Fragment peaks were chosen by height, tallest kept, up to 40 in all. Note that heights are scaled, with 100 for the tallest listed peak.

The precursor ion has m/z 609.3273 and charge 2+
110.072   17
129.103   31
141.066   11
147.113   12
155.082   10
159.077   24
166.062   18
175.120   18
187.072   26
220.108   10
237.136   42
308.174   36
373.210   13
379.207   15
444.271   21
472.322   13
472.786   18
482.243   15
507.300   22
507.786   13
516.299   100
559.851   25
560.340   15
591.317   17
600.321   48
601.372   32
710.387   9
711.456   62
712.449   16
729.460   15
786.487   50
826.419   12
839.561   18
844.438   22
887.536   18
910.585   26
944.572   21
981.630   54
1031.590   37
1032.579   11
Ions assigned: y1+ +R = 175.120, y4+ +LLA = 472.322, y5+ +E = 601.372, y6+ +K = 729.460, y7+ +G = 786.487, y8+ +T = 887.536, y8++ = 444.271, y9++ +G = 472.786, y10+ +S = 1031.590, y10++ = 516.299, b2+ +GE = 187.072, y6-H2O+ = 711.456, y10-NH3++ = 507.786, a2+ = 159.077, prec-H2O++ = 600.321
Rank 1: GESGTGKELLAR
Estimated confidence: 85%
Other contenders: anything else (15%)
Mods: none
Theoretical neutral mass: 1216.6412 Da
Backbone bonds with an ion: 8 of 11
Neutral mass: 1216.640 Da
Residues the ladder does not order: G1-E2, L9-A11

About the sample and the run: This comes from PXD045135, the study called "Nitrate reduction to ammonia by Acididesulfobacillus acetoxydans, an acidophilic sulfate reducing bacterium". The origin of the sample is Acididesulfobacillus acetoxydans. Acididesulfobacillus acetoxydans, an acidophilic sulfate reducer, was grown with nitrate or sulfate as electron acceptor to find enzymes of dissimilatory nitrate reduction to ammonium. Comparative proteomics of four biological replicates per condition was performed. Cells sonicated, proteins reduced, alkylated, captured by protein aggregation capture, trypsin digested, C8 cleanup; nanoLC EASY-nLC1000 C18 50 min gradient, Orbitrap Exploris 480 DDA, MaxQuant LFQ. Proteins were digested with trypsin. Instrument: Orbitrap Exploris 480 (fragmentation by HCD).